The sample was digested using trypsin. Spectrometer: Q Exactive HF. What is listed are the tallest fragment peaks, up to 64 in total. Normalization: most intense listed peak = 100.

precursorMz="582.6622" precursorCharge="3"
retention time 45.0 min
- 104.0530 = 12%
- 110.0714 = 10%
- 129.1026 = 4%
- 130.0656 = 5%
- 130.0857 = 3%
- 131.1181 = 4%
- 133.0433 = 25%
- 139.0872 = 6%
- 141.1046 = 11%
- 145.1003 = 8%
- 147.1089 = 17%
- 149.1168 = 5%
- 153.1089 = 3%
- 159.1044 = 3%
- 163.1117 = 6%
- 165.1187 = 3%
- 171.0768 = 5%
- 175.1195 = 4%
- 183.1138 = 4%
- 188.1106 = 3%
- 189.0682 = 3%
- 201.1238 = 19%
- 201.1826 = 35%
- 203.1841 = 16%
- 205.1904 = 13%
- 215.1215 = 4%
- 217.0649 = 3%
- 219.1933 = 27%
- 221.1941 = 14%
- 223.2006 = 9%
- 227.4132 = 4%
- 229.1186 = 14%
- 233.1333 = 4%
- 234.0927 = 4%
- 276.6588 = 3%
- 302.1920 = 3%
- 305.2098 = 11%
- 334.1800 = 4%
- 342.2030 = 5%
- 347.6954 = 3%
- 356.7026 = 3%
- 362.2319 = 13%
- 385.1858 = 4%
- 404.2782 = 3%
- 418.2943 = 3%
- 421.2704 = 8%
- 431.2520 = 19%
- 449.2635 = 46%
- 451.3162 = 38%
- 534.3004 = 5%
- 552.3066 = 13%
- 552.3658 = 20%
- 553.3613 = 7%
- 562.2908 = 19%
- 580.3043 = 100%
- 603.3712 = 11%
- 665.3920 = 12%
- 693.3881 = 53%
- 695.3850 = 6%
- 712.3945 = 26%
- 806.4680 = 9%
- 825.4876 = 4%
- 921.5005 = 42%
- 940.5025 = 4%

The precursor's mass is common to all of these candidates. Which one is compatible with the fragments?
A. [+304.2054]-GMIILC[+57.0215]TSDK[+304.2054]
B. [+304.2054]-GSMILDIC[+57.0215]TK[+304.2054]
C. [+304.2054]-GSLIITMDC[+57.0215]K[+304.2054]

B. How many b and y ions does each candidate match? 2 for A, 12 for B and 3 for C.

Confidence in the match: secure
Fragment ions:
580.3043,b3
693.3881,b4
449.2635,b2
921.5005,b6
451.3162,y1
712.3945,y3
133.0433,immonium C(cam)
552.3658,y2
201.1238,int(LD-CO)
431.2520,b2-H2O
562.2908,b3-H2O
229.1186,int(LD)
362.2319,b1
552.3066,a3
104.0530,immonium M
665.3920,a4
305.2098,intact tag
806.4680,b5
421.2704,a2
342.2030,int(ILD)
825.4876,y4
940.5025,y5
356.7026,y3 2+
347.6954,y3-H2O 2+